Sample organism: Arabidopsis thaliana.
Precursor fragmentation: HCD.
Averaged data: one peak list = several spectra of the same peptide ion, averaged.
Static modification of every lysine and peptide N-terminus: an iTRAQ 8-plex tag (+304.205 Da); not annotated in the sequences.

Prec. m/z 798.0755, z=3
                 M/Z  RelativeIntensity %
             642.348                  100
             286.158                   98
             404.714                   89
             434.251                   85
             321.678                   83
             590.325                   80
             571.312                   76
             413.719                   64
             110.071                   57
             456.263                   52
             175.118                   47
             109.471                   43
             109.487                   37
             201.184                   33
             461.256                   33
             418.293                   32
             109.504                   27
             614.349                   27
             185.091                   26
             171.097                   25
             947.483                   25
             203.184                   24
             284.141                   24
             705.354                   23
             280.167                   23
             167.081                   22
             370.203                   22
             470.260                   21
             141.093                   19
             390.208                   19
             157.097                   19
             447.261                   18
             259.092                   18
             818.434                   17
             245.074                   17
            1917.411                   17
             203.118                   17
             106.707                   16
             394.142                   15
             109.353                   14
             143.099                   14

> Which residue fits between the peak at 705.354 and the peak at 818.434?
The gap amounts to 113.080; the matching residue is leucine or isoleucine (L/I) at residue mass 113.084.

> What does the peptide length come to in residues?
Number of residues: 19.

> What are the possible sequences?
* EHAPSIIFMDEIDSIGSAR, 99%

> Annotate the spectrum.
110.071 [H immonium], 157.097 [int PS-CO], 167.081 [int PS-H2O], 175.118 [y1], 185.091 [int PS], 245.074 [int DE], 286.158 [b2^2], 321.678 [b3^2], 370.203 [b4^2], 390.208 [y4], 394.142 [int FMD], 404.714 [b5-H2O^2], 413.719 [b5^2], 434.251 [b1], 461.256 [b6-H2O^2], 470.260 [b6^2], 571.312 [b2], 590.325 [y6], 614.349 [a3], 642.348 [b3], 705.354 [y7], 818.434 [y8], 947.483 [y9]

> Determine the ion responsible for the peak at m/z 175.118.
At m/z 175.118: y1, corresponding to the last residue (R), charge 1+.

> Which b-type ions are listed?
b1, b2, b3, b4, b5 and b6.

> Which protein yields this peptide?
26S proteasome regulatory subunit 8 homolog A (RPT6A, Q9C5U3), residues 252 to 270; it is shared, with other genes numbering 1.